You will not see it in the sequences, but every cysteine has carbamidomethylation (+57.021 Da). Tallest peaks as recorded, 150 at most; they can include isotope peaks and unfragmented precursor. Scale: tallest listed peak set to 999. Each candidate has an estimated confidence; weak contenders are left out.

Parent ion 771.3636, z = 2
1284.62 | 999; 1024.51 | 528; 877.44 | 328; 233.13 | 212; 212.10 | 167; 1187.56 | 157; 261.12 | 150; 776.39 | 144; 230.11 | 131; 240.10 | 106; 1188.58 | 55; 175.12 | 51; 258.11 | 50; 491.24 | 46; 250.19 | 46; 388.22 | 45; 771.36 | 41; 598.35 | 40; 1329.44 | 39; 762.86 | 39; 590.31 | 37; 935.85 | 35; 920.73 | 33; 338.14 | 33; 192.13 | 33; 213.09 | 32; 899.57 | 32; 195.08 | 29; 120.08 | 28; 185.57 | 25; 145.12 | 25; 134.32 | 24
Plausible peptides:
* QEPYFTWVCGVR 99%
Modified residues: only the fixed ones
Elemental formula: C71H100N18O19S
Theoretical neutral mass: 1540.7133 Da
Backbone bonds with an ion: 8 of 11
From protein: Xaa-Pro dipeptidase (LOC113496035, A0A7E5VRI6)
Location: 121-132
Taxon: Trichoplusia ni
Precursor neutral mass: 1540.713 Da
Annotated peaks: 120.08 (imm(F)); 175.12 (y1); 230.11 (a2); 233.13 (internal PY-CO); 240.10 (b2-H2O); 258.11 (b2); 261.12 (internal PY); 338.14 (b3-NH3); 491.24 (y4); 590.31 (y5); 762.86 (p-NH3++); 776.39 (y6); 877.44 (y7); 1024.51 (y8); 1187.56 (y9); 1284.62 (y10)

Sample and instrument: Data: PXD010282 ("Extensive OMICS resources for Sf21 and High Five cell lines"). The study covers Spodoptera frugiperda and Trichoplusia ni. Sample details: strain: High Five; material: cells; extract: tryptic peptides, high pH reversed-phase prefractionated; method: MaxQuant Andromeda peak list, HCD FTMS. Proteolytic enzyme: trypsin. Peaks come from MaxQuant's processed lists, in which most multiply charged fragments are given as 1+.